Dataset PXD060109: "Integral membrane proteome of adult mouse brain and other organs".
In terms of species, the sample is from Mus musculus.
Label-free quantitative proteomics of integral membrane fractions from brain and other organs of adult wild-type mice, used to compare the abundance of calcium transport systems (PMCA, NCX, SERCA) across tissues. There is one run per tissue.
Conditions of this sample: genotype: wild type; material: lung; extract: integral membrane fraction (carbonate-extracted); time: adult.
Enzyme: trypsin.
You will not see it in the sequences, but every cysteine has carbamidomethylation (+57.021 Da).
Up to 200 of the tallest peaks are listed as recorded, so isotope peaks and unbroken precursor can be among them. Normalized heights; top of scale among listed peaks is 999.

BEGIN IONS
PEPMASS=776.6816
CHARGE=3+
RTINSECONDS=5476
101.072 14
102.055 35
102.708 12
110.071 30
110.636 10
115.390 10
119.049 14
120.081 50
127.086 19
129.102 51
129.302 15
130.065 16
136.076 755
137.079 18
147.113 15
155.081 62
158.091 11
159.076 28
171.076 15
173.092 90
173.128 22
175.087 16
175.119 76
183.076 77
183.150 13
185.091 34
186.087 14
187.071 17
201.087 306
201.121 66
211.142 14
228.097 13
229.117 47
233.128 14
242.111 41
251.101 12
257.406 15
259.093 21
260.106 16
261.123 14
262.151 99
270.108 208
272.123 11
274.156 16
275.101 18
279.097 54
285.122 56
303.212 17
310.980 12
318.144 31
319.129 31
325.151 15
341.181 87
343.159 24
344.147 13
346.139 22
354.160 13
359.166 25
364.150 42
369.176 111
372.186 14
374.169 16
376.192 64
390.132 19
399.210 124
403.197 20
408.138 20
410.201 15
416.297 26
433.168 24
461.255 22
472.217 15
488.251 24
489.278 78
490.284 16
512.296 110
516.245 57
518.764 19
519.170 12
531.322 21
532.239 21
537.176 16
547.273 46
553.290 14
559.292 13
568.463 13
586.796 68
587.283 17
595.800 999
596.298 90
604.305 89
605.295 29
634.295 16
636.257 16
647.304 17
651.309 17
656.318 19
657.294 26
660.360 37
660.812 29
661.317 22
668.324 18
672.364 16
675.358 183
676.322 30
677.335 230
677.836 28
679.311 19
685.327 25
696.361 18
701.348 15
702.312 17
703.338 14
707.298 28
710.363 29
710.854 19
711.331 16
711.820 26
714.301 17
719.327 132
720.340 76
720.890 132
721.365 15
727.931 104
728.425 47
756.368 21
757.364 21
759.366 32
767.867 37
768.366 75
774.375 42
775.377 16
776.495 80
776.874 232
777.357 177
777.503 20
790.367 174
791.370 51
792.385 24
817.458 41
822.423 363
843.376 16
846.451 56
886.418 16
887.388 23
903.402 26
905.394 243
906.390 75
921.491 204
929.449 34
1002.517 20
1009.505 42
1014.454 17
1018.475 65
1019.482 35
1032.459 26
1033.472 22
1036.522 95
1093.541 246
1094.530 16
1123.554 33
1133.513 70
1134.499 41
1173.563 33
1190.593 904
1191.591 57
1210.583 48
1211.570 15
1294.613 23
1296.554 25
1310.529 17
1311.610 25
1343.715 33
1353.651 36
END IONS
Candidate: VW[Oxidation]TSGQVEEYDLDADDINSR
Confidence: moderate, 70%
Alternatives: none close
Assignments: 175.119: y1 | 262.151: y2 | 376.192: y3 | 489.278: y4 | 604.305: y5 | 719.327: y6 | 790.367: y7 | 905.394: y8 | 1018.475: y9 | 1133.513: y10 | 403.197: b3 | 774.375: b7 | 1032.459: b9 | 158.091: y1-NH3 | 359.166: y3-NH3 | 587.283: y5-NH3 | 702.312: y6-NH3 | 887.388: y8-H2O | 472.217: b4-H2O | 657.294: b6-H2O | 756.368: b7-H2O | 1014.454: b9-H2O | 274.156: a2 | 343.159: DIN internal | 344.147: DLD internal | 372.186: SGQV internal | 374.169: TSGQ internal | 390.132: EYD-H2O internal | 408.138: EYD internal | 101.072: imm. Q | 102.055: imm. E | 136.076: imm. Y | 137.079: imm. Y isotope | 490.284: y4 isotope | 775.377: b7 isotope | 791.370: y7 isotope | 906.390: y8 isotope | 1019.482: y9 isotope